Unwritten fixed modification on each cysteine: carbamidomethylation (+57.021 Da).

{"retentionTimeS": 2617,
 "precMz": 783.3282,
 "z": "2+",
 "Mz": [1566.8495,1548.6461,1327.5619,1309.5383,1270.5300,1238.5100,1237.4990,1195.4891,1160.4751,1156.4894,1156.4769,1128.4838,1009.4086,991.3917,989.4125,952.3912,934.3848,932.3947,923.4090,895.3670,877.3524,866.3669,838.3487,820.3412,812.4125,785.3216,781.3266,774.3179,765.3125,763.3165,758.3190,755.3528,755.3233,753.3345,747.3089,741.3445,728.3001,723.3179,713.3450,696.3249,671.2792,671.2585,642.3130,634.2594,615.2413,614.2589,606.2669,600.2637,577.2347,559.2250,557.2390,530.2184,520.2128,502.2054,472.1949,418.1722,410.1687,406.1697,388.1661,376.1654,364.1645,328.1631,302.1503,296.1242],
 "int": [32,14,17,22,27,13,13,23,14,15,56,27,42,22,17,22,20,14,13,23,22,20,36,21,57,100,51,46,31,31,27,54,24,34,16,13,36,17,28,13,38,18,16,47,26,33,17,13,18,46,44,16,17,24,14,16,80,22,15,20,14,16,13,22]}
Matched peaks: 296.1242 y3, 410.1687 y5, 557.2390 y6, 614.2589 y7, 671.2792 y8, 728.3001 y9, 785.3216 y10, 932.3947 y11, 989.4125 y12, 1160.4751 y15, 406.1697 b5, 520.2128 b7, 577.2347 b8, 634.2594 b9, 781.3266 b10, 838.3487 b11, 895.3670 b12, 952.3912 b13, 1009.4086 b14, 1156.4769 b15, 1270.5300 b17, 1327.5619 b18, 388.1661 b5-H2O, 502.2054 b7-H2O, 559.2250 b8-H2O, 763.3165 b10-H2O, 820.3412 b11-H2O, 877.3524 b12-H2O, 934.3848 b13-H2O, 991.3917 b14-H2O, 1195.4891 b16-H2O, 1309.5383 b18-H2O, 606.2669 a9, 753.3345 a10, 1128.4838 a15, 774.3179 p-H2O²⁺
Plausible peptides: {"GGFGSGGGGFGGGGFGGGGY": "99%"}
Theoretical neutral mass: 1564.6331 Da
Share of listed intensity explained: 66%
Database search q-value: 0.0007
From protein: Keratin, type II cytoskeletal 1 (KRT1, P04264)
Protein's organism: Homo sapiens
Measured neutral mass: 1564.642 Da

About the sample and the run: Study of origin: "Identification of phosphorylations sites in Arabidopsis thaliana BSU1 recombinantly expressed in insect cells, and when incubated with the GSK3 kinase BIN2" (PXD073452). Species sampled: Arabidopsis thaliana. The study maps in vitro phosphorylation sites of the Arabidopsis phosphatase BSU1 (Kelch domain, phosphatase domain and full-length protein) expressed in baculovirus-infected insect cells. The proteins were analysed alone (control) or after incubation with the GSK3 kinase BIN2 expressed in E. coli, with ATP and MgCl2. The proteins had been digested by chymotrypsin.